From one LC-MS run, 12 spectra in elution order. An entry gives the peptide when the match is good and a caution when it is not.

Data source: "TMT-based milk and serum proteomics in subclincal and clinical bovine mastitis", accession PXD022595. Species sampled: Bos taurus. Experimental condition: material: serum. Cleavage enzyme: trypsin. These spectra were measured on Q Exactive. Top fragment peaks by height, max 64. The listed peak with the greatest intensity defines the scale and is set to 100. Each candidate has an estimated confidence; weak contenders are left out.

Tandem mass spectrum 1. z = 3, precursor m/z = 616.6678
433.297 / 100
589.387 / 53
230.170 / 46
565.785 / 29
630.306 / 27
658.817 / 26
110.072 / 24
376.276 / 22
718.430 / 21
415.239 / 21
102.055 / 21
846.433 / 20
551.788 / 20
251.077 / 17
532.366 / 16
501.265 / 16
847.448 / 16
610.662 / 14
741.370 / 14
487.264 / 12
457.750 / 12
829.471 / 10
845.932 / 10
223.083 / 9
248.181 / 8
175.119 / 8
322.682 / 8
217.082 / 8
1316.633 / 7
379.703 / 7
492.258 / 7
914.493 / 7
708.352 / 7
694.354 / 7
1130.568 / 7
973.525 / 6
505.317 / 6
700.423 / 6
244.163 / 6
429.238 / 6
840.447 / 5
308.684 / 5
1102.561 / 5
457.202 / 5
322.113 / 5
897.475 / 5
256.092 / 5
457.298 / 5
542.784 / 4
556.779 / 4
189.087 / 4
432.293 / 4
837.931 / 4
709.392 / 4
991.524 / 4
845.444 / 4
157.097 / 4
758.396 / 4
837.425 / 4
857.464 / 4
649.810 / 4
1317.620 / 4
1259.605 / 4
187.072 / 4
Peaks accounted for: 376.276 (y1 +K(tmt)), 433.297 (y2 +G), 532.366 (y3 +V), 589.387 (y4 +G), 718.430 (y5 +E), 991.524 (y8 +GSE), 322.682 (b3^2 +(tmt)-REE), 758.396 (b5 +GG), 379.703 (b5^2), 857.464 (b6 +V), 429.238 (b6^2), 914.493 (b7 +G), 457.750 (b7^2), 501.265 (b8^2 +S), 1130.568 (b9 +E), 565.785 (b9^2), 1259.605 (b10 +E), 630.306 (b10^2), 1316.633 (b11 +G), 658.817 (b11^2), 708.352 (b12^2 +V), 700.423 (y5-H2O), 415.239 (y6-H2O^2), 487.264 (y8-H2O^2), 741.370 (b5-NH3), 840.447 (b6-NH3), 492.258 (b8-H2O^2), 556.779 (b9-H2O^2), 649.810 (b11-H2O^2), 829.471 (a6), 610.662 (precursor-H2O^3), 157.097 (internal GV), 187.072 (internal EG), 189.087 (internal SE-CO), 217.082 (internal SE), 102.055 (imm. E), 230.170 (whole tag)
Putative peptide: (tmt)-REEGGVGSEEGVGK(tmt)
Probability correct: 0.99
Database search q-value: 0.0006
Order not shown by the fragments: R1-E3

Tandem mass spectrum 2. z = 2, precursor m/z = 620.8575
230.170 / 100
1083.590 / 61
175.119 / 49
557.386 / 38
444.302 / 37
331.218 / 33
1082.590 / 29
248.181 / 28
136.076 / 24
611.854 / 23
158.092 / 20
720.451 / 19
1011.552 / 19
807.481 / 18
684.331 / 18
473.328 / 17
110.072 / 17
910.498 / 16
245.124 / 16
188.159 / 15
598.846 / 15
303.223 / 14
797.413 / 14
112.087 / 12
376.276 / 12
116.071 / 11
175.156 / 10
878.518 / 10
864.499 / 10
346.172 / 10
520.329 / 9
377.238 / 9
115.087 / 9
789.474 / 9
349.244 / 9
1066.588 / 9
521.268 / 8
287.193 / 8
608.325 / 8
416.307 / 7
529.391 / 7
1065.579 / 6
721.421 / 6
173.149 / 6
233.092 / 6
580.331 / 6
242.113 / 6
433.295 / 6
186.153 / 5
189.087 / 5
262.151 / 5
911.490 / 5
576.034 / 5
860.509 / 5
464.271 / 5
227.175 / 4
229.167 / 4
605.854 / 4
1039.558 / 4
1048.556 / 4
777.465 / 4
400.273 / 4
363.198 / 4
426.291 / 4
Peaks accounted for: 175.119 (y1 +R), 262.151 (y2 +S), 363.198 (y3 +T), 521.268 (y5 +SA), 684.331 (y6 +Y), 797.413 (y7 +I), 910.498 (y8 +L), 331.218 (b1 +(tmt)-T), 444.302 (b2 +L), 557.386 (b3 +I), 720.451 (b4 +Y), 807.481 (b5 +S), 878.518 (b6 +A), 1066.588 (b8 +TS), 158.092 (y1-NH3), 245.124 (y2-NH3), 346.172 (y3-NH3), 426.291 (b2-H2O), 789.474 (b5-H2O), 860.509 (b6-H2O), 303.223 (a1), 416.307 (a2), 529.391 (a3), 611.854 (precursor-H2O^2), 189.087 (internal TS), 227.175 (internal LI), 112.087 (imm. R-NH3), 136.076 (imm. Y), 230.170 (whole tag)
Putative peptide: (tmt)-TLIYSATSR
Probability correct: 0.75

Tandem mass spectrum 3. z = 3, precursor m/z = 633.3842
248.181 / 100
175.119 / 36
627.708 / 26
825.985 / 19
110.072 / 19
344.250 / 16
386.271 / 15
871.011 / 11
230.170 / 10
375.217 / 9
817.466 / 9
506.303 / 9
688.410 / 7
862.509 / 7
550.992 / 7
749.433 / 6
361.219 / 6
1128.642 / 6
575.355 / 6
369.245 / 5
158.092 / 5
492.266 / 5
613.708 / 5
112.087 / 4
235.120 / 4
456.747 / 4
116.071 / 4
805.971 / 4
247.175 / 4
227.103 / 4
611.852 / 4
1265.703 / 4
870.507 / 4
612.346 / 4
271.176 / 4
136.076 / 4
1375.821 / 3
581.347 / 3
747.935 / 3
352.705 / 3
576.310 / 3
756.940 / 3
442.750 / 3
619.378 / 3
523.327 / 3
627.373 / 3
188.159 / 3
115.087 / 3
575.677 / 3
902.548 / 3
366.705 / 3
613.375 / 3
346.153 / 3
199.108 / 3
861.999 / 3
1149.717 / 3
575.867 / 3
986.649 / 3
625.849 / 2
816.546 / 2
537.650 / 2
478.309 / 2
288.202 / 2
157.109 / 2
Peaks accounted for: none
Putative peptide: unknown

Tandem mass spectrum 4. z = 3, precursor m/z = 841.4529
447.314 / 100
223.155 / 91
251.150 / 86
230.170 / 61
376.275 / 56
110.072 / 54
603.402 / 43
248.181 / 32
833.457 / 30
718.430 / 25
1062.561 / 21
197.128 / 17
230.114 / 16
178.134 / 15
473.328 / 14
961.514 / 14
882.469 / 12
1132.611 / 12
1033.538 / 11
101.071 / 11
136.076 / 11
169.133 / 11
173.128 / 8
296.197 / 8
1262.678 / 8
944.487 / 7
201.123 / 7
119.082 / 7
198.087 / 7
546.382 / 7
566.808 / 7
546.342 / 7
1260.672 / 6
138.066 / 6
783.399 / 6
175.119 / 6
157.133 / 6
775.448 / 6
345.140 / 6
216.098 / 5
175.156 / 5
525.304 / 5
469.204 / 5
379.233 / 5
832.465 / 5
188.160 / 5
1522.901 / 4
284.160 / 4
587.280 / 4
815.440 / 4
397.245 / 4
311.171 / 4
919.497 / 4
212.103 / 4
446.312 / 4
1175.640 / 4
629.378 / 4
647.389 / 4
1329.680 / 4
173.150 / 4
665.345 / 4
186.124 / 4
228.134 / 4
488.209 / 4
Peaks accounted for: 376.275 (y1 +K(tmt)), 447.314 (y2 +A), 546.382 (y3 +V), 603.402 (y4 +G), 718.430 (y5 +D), 833.457 (y6 +D), 961.514 (y7 +Q), 1062.561 (y8 +T), 1175.640 (y9 +L), 1262.678 (y10 +S), 251.150 (b2 +HI), 546.342 (b5 +PVV), 647.389 (b6 +T), 775.448 (b7 +Q), 832.465 (b8 +G), 919.497 (b9 +S), 1033.538 (b10 +N), 1132.611 (b11 +V), 566.808 (b11^2), 1260.672 (b12 +Q), 944.487 (y7-NH3), 629.378 (b6-H2O), 815.440 (b8-NH3), 1329.680 (b13-H2O), 665.345 (b13-H2O^2), 223.155 (a2), 169.133 (internal PV-CO), 173.128 (internal VT-CO), 197.128 (internal PV), 198.087 (internal QS-H2O), 201.123 (internal VT), 212.103 (internal TQ-H2O), 216.098 (internal QS), 228.134 (internal VQ), 230.114 (internal TQ), 296.197 (internal PVV), 345.140 (internal TQD), 397.245 (internal PVVT), 525.304 (internal PVVTQ), 101.071 (imm. Q), 110.072 (imm. H), 230.170 (whole tag)
Putative peptide: HIPVVTQGSNVQSLTQDDGVAK(tmt)
Probability correct: 0.99
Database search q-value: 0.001
Species: Bos taurus
Order not shown by the fragments: H1-I2, P3-V5

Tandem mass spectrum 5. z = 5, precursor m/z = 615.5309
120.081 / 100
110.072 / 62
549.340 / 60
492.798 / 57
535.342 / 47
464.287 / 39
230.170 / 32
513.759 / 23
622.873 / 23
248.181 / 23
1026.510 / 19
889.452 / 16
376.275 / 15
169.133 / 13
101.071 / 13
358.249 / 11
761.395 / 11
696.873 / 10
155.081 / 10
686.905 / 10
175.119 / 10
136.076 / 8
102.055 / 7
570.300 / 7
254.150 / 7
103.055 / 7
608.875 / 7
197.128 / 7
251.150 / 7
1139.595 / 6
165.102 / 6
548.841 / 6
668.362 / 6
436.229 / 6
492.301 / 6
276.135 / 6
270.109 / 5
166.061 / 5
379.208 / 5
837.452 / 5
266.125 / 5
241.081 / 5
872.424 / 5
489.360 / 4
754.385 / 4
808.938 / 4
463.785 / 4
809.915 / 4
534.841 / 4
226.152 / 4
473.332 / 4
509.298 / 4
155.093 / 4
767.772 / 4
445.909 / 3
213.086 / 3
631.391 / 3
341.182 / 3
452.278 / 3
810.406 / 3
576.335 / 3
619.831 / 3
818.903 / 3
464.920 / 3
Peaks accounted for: 175.119 (y1 +R), 379.208 (y3 +GF), 436.229 (y4 +G), 358.249 (b2^2 +(tmt)-QK(tmt)), 464.287 (b4^2 +PD), 492.798 (b5^2 +G), 549.340 (b6^2 +I), 622.873 (b7^2 +F), 686.905 (b8^2 +Q), 808.938 (b10^2 +ED), 837.452 (b11^2 +G), 761.395 (y7-CH4SO), 889.452 (y8-CH4SO), 1026.510 (y9-CH4SO), 1139.595 (y10-CH4SO), 155.081 (internal GP), 169.133 (internal PV-CO), 197.128 (internal PV), 213.086 (internal PD), 251.150 (internal IH), 254.150 (internal GPV), 266.125 (internal HQ), 270.109 (internal PDG), 276.135 (internal FQ), 101.071 (imm. Q), 102.055 (imm. E), 110.072 (imm. H), 120.081 (imm. F), 230.170 (whole tag)
Putative peptide: (tmt)-QK(tmt)PDGIFQEDGPVIHQEM(ox)IGGFR as its M+1 isotope
Probability correct: 0.85
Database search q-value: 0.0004
Order not shown by the fragments: Q1-K2, P3-D4, E9-D10, P12-I19, G21-F22

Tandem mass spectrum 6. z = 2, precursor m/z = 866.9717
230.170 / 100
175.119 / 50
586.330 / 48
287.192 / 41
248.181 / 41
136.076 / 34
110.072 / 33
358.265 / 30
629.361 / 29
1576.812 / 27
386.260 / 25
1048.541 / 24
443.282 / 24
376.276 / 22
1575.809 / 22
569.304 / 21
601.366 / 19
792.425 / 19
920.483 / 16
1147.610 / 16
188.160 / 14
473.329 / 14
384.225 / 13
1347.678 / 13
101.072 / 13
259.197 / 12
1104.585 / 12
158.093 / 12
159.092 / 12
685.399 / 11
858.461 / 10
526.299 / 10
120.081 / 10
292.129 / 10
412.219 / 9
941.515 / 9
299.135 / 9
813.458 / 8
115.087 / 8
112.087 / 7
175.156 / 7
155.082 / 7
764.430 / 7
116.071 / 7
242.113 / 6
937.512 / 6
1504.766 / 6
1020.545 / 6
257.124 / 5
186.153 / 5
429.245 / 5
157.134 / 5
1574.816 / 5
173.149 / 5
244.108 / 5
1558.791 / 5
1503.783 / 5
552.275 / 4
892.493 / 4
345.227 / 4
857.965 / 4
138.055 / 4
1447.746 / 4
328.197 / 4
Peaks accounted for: 175.119 (y1 +R), 345.227 (y3 +GL), 586.330 (y6 +PGS), 685.399 (y7 +V), 813.458 (y8 +Q), 941.515 (y9 +Q), 1104.585 (y10 +Y), 1347.678 (y12 +GW), 287.192 (b1 +(tmt)-G), 386.260 (b2 +V), 443.282 (b3 +G), 629.361 (b4 +W), 792.425 (b5 +Y), 920.483 (b6 +Q), 1048.541 (b7 +Q), 1147.610 (b8 +V), 158.093 (y1-NH3), 328.197 (y3-NH3), 569.304 (y6-NH3), 259.197 (a1), 358.265 (a2), 601.366 (a4), 764.430 (a5), 892.493 (a6), 1020.545 (a7), 857.965 (precursor-H2O^2), 858.461 (precursor-NH3^2), 155.082 (internal PG), 242.113 (internal PGS), 244.108 (internal GW), 257.124 (internal QQ), 292.129 (internal YQ), 299.135 (internal PGSG), 412.219 (internal PGSGL), 101.072 (imm. Q), 112.087 (imm. R-NH3), 136.076 (imm. Y), 159.092 (imm. W), 230.170 (whole tag)
Putative peptide: (tmt)-GVGWYQQVPGSGLR
Probability correct: 0.99
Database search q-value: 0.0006
Order not shown by the fragments: P9-S11, G12-L13

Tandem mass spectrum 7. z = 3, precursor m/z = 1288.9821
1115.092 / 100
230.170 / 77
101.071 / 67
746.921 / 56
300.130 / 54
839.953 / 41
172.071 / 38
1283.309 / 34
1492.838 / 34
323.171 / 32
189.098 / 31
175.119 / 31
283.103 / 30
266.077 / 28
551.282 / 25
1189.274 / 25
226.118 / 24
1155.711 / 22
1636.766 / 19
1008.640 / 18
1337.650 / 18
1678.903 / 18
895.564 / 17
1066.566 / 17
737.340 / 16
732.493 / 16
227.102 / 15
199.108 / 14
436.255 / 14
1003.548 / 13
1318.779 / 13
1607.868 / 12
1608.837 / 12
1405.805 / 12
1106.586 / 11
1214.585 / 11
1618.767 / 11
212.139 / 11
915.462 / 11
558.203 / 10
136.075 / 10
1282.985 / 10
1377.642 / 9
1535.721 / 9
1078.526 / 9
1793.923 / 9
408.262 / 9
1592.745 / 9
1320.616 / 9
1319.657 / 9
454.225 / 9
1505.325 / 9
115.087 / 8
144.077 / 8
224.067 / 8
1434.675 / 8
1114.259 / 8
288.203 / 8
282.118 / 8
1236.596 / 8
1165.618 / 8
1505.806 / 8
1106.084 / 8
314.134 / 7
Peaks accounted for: 175.119 (y1 +R), 288.203 (y2 +L), 732.493 (y4 +SK(tmt)), 895.564 (y5 +Y), 1008.640 (y6 +L), 1155.711 (y7 +F), 1318.779 (y8 +Y), 1405.805 (y9 +S), 1492.838 (y10 +S), 746.921 (y10^2), 1607.868 (y11 +D), 1678.903 (y12 +A), 839.953 (y12^2), 1793.923 (y13 +D), 1066.566 (y16^2 +PQL), 1115.092 (y17^2 +P), 1165.618 (y18^2 +T), 1189.274 (y27^3), 172.071 (b2 +NG), 300.130 (b3 +Q), 1214.585 (b9), 1377.642 (b10 +Y), 1434.675 (b11 +G), 1535.721 (b12 +T), 1636.766 (b13 +T), 1106.084 (y17-H2O^2), 1106.586 (y17-NH3^2), 282.118 (b3-H2O), 283.103 (b3-NH3), 1618.767 (b13-H2O), 144.077 (a2), 1282.985 (precursor-H2O^3), 1283.309 (precursor-NH3^3), 199.108 (internal TP), 226.118 (internal QP), 227.102 (internal PE), 314.134 (internal PES), 323.171 (internal PPQ), 436.255 (internal PPQL), 551.282 (internal PPQLD), 558.203 (internal PESED), 915.462 (internal PESEDK(tmt)), 101.071 (imm. Q), 136.075 (imm. Y), 230.170 (whole tag)
Putative peptide: NGQPESEDK(tmt)YGTTPPQLDADSSYFLYSK(tmt)LR
Probability correct: 0.99
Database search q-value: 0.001
Species: Bos taurus
Order not shown by the fragments: N1-G2, P4-K9, P15-L17, S27-K28

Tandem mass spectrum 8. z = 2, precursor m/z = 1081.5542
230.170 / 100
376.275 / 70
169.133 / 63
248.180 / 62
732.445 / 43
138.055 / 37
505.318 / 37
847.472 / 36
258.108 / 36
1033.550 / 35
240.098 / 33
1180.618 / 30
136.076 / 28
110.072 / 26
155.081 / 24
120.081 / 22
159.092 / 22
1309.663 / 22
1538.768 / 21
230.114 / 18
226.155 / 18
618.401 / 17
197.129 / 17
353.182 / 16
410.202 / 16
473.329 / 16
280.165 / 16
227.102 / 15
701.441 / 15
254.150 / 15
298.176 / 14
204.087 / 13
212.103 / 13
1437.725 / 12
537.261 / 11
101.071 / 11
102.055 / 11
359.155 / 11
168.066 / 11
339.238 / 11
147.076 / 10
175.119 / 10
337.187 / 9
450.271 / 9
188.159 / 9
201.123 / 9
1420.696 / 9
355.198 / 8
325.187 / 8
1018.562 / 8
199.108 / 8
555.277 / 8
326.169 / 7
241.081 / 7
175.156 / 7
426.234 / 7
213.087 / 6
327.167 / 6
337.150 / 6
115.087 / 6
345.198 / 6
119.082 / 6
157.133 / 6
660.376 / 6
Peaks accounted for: 376.275 (y1 +K(tmt)), 505.318 (y2 +E), 618.401 (y3 +L), 732.445 (y4 +N), 847.472 (y5 +D), 1033.550 (y6 +W), 1180.618 (y7 +F), 1309.663 (y8 +E), 1437.725 (y9 +Q), 1538.768 (y10 +T), 258.108 (b2 +EQ), 1420.696 (y9-NH3), 240.098 (b2-H2O), 241.081 (b2-NH3), 353.182 (b3-H2O), 410.202 (b4-H2O), 102.055 (a1), 230.114 (a2), 155.081 (internal GP), 169.133 (internal PV-CO), 197.129 (internal PV), 201.123 (internal VT), 254.150 (internal GPV), 280.165 (internal PVT-H2O), 298.176 (internal PVT), 355.198 (internal GPVT), 359.155 (internal TQE), 426.234 (internal PVTQ), 555.277 (internal PVTQE), 101.071 (imm. Q), 120.081 (imm. F), 159.092 (imm. W), 230.170 (whole tag)
Putative peptide: EQLGPVTQEFWDNLEK(tmt)
Probability correct: 0.99
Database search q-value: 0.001
Species: Bos taurus
Order not shown by the fragments: E1-Q2, L3-V6

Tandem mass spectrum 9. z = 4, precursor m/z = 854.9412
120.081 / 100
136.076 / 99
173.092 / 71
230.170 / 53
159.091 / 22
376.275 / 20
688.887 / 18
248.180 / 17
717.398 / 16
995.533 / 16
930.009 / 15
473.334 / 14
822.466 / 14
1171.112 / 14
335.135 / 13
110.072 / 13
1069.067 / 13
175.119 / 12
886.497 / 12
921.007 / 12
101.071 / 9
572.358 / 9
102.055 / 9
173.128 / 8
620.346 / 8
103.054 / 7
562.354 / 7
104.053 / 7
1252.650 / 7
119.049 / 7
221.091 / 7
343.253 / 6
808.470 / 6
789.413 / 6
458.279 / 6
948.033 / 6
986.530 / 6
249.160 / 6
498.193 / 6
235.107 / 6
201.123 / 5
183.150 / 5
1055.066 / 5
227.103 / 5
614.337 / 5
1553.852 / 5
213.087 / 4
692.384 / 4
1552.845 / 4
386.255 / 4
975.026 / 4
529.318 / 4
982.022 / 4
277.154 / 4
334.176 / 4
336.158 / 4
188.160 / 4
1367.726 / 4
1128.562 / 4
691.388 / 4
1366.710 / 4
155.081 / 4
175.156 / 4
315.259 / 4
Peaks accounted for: 173.092 (y2 +PG), 336.158 (y3 +Y), 343.253 (b1 +(tmt)-L), 458.279 (b2 +D), 789.413 (b5 +TTE), 688.887 (b8^2 +TEK(tmt)), 717.398 (b9^2 +G), 822.466 (b11^2 +PI), 886.497 (b12^2 +Q), 930.009 (b13^2 +S), 155.081 (y2-H2O), 921.007 (b13-H2O^2), 315.259 (a1), 221.091 (internal GY), 249.160 (internal YL-CO), 277.154 (internal YL), 334.176 (internal GYL), 335.135 (internal YGN), 101.071 (imm. Q), 102.055 (imm. E), 104.053 (imm. M), 120.081 (imm. F), 136.076 (imm. Y), 230.170 (whole tag)
Putative peptide: (tmt)-LDTTETEK(tmt)GPIQSM(ox)FFGYLLYGNYPG as its M+1 isotope
Probability correct: 0.70
Next best: (tmt)-LDTTETEK(tmt)GPIQSMFFGYLLYGNYP(ox)G as its M+1 isotope (0.15)
Positional isomers that this scan does not fully resolve.

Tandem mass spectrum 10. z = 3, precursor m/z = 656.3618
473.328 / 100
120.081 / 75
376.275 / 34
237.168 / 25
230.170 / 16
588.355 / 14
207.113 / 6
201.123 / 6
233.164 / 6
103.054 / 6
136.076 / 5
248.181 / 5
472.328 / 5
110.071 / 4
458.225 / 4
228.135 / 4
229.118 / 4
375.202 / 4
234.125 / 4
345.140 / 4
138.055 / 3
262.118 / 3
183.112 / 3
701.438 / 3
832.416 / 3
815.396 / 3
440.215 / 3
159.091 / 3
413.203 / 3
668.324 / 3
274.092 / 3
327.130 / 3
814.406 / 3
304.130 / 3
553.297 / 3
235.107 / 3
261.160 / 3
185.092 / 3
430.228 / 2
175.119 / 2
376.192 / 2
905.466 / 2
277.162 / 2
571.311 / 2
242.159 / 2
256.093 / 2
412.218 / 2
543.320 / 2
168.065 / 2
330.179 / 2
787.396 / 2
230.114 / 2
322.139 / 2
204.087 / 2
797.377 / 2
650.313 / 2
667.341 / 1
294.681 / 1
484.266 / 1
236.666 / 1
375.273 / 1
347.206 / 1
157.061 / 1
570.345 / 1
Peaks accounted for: 376.275 (y1 +K(tmt)), 473.328 (y2 +P), 237.168 (y2^2), 588.355 (y3 +D), 294.681 (y3^2), 701.438 (y4 +I), 230.114 (b3 +AGT), 345.140 (b4 +D), 458.225 (b5 +L), 571.311 (b6 +L), 832.416 (b8 +NF), 570.345 (y3-H2O), 327.130 (b4-H2O), 440.215 (b5-H2O), 553.297 (b6-H2O), 667.341 (b7-H2O), 668.324 (b7-NH3), 814.406 (b8-H2O), 815.396 (b8-NH3), 430.228 (a5), 183.112 (internal LS-H2O), 201.123 (internal LS), 207.113 (internal SF-CO), 228.135 (internal LN), 229.118 (internal DL), 233.164 (internal FL-CO), 234.125 (internal NF-CO), 235.107 (internal SF), 261.160 (internal FL), 262.118 (internal NF), 304.130 (internal SSF-H2O), 322.139 (internal SSF), 375.202 (internal LNF), 120.081 (imm. F), 230.170 (whole tag)
Putative peptide: AGTDLLNFLSSFIDPK(tmt)
Probability correct: 0.99
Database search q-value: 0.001
Species: Bos taurus
Order not shown by the fragments: A1-T3, N7-F8, L9-F12

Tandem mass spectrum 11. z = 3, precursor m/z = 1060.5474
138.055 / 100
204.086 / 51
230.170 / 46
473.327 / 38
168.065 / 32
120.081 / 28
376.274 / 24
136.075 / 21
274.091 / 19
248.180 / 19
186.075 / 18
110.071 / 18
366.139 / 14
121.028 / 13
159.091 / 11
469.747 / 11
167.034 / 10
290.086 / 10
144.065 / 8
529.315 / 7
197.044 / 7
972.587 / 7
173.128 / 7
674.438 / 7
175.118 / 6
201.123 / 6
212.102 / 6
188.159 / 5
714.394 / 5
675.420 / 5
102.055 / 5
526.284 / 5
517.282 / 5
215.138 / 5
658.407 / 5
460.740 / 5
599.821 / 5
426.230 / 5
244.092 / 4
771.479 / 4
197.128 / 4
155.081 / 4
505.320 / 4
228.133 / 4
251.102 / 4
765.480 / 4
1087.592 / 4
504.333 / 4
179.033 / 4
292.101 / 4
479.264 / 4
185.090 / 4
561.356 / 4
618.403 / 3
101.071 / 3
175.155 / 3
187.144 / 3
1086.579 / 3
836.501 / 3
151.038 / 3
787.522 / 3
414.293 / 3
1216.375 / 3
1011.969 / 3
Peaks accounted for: 376.274 (y1 +K(tmt)), 505.320 (y2 +E), 618.403 (y3 +L), 765.480 (y4 +F), 836.501 (y5 +A), 414.293 (b2 +(tmt)-AI), 529.315 (b3 +N(deam)), 714.394 (b5 +GQ), 426.230 (b6^2 +H), 469.747 (b7^2 +S), 526.284 (b8^2 +L), 599.821 (b9^2 +F), 460.740 (b7-H2O^2), 517.282 (b8-H2O^2), 101.071 (imm. Q), 102.055 (imm. E), 110.071 (imm. H), 120.081 (imm. F), 136.075 (imm. Y), 230.170 (whole tag)
Putative peptide: (tmt)-AIN(deam)GQHSLFC(cam)LGFGFDVSYAFLEK(tmt)
Probability correct: 0.98
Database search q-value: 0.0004
Species: Bos taurus
Order not shown by the fragments: A1-I2, G4-Q5, C10-Y19

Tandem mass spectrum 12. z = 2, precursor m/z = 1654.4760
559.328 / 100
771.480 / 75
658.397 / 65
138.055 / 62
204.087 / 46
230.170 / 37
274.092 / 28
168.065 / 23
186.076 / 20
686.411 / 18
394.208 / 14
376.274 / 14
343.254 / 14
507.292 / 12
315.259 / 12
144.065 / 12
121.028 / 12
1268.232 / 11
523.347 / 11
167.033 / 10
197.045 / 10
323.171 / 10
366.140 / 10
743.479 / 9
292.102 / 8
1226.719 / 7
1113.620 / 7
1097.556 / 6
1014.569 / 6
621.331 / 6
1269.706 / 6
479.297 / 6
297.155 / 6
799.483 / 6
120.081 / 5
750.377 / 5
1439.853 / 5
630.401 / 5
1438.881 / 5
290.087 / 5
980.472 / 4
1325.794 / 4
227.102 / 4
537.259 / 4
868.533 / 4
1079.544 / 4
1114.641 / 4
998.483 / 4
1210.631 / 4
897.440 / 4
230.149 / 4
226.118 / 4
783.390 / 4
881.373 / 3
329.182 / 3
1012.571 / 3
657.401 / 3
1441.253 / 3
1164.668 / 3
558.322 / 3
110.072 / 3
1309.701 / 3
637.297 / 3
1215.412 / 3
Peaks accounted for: 376.274 (y1 +K(tmt)), 523.347 (y2 +F), 686.411 (y3 +Y), 799.483 (y4 +I), 1014.569 (y6 +NT), 1226.719 (y8 +LV), 1325.794 (y9 +V), 1438.881 (y10 +L), 1268.232 (y20^2), 343.254 (b1 +(tmt)-I), 559.328 (b3 +TD), 658.397 (b4 +V), 771.480 (b5 +I), 868.533 (b6 +P), 1164.668 (b9 +PQA), 315.259 (a1), 630.401 (a4), 226.118 (internal PQ), 297.155 (internal PQA), 323.171 (internal PPQ), 329.182 (internal NTI), 394.208 (internal PPQA), 507.292 (internal PPQAI), 621.331 (internal PPQAIN), 120.081 (imm. F), 230.170 (whole tag)
Putative peptide: (tmt)-ITDVIPPQAINEFTVLVLVNTIYFK(tmt) as its M+2 isotope
Probability correct: 0.98
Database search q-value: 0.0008
Species: Bos taurus
Order not shown by the fragments: T2-D3, P7-A9, I10-V15, L18-V19, N20-T21